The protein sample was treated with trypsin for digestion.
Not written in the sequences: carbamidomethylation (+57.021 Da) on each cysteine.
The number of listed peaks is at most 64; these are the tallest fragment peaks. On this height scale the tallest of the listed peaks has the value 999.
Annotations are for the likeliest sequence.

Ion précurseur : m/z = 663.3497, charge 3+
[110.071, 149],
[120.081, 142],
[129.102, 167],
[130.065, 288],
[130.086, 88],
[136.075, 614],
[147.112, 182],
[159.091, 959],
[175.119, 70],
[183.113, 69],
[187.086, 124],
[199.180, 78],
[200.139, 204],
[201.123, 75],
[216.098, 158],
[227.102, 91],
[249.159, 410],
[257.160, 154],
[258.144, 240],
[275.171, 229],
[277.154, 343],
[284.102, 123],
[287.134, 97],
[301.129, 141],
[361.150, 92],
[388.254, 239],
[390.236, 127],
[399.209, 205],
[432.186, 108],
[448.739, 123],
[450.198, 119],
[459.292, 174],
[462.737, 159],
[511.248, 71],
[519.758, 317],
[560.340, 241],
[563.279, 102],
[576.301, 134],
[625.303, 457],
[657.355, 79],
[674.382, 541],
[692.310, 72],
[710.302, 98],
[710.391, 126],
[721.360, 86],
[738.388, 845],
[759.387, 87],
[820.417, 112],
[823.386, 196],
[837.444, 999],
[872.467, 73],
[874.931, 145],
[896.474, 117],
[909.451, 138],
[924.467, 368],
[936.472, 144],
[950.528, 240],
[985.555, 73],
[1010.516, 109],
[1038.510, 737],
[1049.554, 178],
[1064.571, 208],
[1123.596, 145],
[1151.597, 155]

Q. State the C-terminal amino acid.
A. K = lysine.

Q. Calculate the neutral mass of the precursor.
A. It is 1987.027 Da, since (m/z − 1.00728) × 3 gives that value.

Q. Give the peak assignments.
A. 147.112 y1 | 275.171 y2 | 388.254 y3 | 459.292 y4 | 560.340 y5 | 674.382 y6 | 837.444 y7 | 950.528 y8 | 1064.571 y9 | 399.209 b3 | 625.303 b5 | 738.388 b6 | 924.467 b7 | 462.737 b7^2 | 1038.510 b8 | 519.758 b8^2 | 1151.597 b9 | 576.301 b9^2 | 129.102 y1-H2O | 130.086 y1-NH3 | 257.160 y2-H2O | 258.144 y2-NH3 | 820.417 y7-NH3 | 721.360 b6-NH3 | 511.248 b8-NH3^2 | 710.391 a6 | 896.474 a7 | 1010.516 a8 | 1123.596 a9 | 216.098 internal NT | 227.102 internal PE | 249.159 internal IY-CO | 277.154 internal IY | 287.134 internal NTA | 301.129 internal WN | 450.198 internal YNTA | 136.075 immonium Y | 159.091 immonium W

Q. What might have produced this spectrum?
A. NQRPELWNIYNTAIQK - confident

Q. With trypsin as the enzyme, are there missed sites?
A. No.

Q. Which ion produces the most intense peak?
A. The ion at m/z 837.444 is y7, corresponding to the last 7 residues (YNTAIQK), charge 1+.

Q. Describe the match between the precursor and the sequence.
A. Calculated m/z: 663.3498; error: -0.1 ppm.

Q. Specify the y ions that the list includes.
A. y1, y2, y3, y4, y5, y6, y7, y8 and y9.